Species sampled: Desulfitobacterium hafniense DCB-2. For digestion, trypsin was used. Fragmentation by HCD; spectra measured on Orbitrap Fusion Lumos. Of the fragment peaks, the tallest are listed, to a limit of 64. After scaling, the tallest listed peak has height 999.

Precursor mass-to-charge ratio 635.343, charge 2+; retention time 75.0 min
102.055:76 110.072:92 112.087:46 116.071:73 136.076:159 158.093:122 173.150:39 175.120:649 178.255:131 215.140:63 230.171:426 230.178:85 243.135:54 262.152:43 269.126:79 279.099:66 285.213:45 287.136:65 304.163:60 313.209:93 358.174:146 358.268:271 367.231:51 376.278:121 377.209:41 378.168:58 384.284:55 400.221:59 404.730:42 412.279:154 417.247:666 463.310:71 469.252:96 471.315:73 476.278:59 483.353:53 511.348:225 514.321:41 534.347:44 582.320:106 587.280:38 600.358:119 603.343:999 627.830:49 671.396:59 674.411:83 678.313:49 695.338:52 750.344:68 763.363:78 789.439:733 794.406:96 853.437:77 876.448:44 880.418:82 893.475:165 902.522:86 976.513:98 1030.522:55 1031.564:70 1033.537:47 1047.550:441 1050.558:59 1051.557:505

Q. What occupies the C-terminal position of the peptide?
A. Arginine, i.e. R.

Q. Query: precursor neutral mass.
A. With 1.00728 as the proton mass, (m/z − 1.00728) × 2 = 1268.671 Da.

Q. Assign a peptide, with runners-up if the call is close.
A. [TMT6plex]-M[Oxidation]VVYDLER
Match probability: 99%
Other candidates: -

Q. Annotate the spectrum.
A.
y1	175.120
y2	304.163
y3	417.247
y5	695.338
y6	794.406
y7	893.475
b1	377.209
b2	476.278
b5	853.437
y1-NH3	158.093
y2-NH3	287.136
y3-NH3	400.221
y5-NH3	678.313
y7-NH3	876.448
b2-CH4SO	412.279
b3-CH4SO	511.348
b4-CH4SO	674.411
b5-CH4SO	789.439
b6-CH4SO	902.522
b7-CH4SO	1031.564
parent-CH4SO++	603.343
int. VYD	378.168
E immonium	102.055
R-NH3 immonium	112.087
Y immonium	136.076
intact tag	230.171

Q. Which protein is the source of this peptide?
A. Transcriptional regulator, Crp/Fnr family (Dhaf_0714, B8FVZ2), residues 214 to 221.